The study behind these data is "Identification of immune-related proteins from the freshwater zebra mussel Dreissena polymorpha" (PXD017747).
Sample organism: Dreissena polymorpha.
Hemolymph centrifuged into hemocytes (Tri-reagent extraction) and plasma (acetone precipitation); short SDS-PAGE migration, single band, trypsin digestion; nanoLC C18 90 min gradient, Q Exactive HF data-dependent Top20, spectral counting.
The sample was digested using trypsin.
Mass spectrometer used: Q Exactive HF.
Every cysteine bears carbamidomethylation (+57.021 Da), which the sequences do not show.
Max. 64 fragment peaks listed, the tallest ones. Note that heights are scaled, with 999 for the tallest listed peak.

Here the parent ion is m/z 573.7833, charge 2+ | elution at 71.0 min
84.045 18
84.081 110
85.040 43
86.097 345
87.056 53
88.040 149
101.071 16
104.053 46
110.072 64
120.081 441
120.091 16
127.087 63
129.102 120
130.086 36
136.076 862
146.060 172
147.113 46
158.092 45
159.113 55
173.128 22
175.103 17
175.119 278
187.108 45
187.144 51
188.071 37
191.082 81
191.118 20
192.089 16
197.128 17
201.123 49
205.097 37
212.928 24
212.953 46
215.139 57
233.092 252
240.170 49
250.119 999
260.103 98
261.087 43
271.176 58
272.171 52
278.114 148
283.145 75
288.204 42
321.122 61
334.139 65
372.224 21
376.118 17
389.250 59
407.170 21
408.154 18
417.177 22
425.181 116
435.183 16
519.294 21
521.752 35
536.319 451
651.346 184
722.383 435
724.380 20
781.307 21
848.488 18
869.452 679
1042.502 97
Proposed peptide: NYFADFTIR
ID confidence: 99%
Modified residues: none | Chemical formula: C54H75N13O15 | Mass error: +1.3 ppm | Intensity explained: 75% | Bond coverage: 7 of 8 | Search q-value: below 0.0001 | Protein: Uncharacterized protein (DPMN_109177, A0A9D4QLQ9)
Peak identities:
* 175.119 = y(1)
* 288.204 = y(2)
* 389.250 = y(3)
* 536.319 = y(4)
* 651.346 = y(5)
* 722.383 = y(6)
* 869.452 = y(7)
* 278.114 = b(2)
* 425.181 = b(3)
* 158.092 = y(1)-NH3
* 271.176 = y(2)-NH3
* 372.224 = y(3)-NH3
* 519.294 = y(4)-NH3
* 260.103 = b(2)-H2O
* 261.087 = b(2)-NH3
* 407.170 = b(3)-H2O
* 408.154 = b(3)-NH3
* 87.056 = a(1)
* 250.119 = a(2)
* 187.144 = internal-TI-CO
* 197.128 = internal-TI-H2O
* 215.139 = internal-TI
* 334.139 = internal-FAD
* 86.097 = imm(L/I)
* 88.040 = imm(D)
* 120.081 = imm(F)
* 136.076 = imm(Y)